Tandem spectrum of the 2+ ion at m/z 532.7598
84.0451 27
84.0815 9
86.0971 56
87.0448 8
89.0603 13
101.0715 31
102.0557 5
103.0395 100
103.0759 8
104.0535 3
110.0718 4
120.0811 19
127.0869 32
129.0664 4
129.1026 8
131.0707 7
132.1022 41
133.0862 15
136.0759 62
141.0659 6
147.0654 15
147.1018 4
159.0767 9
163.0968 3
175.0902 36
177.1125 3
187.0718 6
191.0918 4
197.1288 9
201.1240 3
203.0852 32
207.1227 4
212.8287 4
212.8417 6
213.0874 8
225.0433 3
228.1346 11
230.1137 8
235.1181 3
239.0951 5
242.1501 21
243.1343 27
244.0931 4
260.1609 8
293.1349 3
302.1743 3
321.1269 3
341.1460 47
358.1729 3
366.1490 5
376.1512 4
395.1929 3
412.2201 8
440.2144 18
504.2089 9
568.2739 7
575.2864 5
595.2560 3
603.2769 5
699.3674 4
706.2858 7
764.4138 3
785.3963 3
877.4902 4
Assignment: AMYPDQVQL
Estimated confidence: confident
Runners-up: none in contention
PTMs: none
Formula: C47H73N11O15S
Monoisotopic mass: 1063.5008 Da
Mass error: +4.0 ppm
Share of listed intensity explained: 53%
Backbone bonds with an ion: 5 of 8
From protein: F-box only protein 21 (FBXO21, O94952)
Taxon: Homo sapiens
Peak identities: 132.1022 y1 | 260.1609 y2 | 699.3674 y6 | 203.0852 b2 | 366.1490 b3 | 706.2858 b6 | 242.1501 y2-H2O | 243.1343 y2-NH3 | 175.0902 a2 | 341.1460 int PDQ | 376.1512 int YPD | 440.2144 int PDQV | 504.2089 int YPDQ | 568.2739 int PDQVQ | 84.0451 immonium Q-NH3 | 86.0971 immonium L/I | 101.0715 immonium Q | 104.0535 immonium M | 136.0759 immonium Y

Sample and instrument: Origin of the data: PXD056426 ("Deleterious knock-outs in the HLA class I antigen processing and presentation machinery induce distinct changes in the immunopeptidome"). Species: Homo sapiens. Sample details: strain: HAP1; material: cultured cells; extract: HLA class I immunopeptides (W6/32 immunoprecipitation). No protease digestion was performed before the peptides were measured. MS/MS on Q Exactive HF, fragmentation by HCD.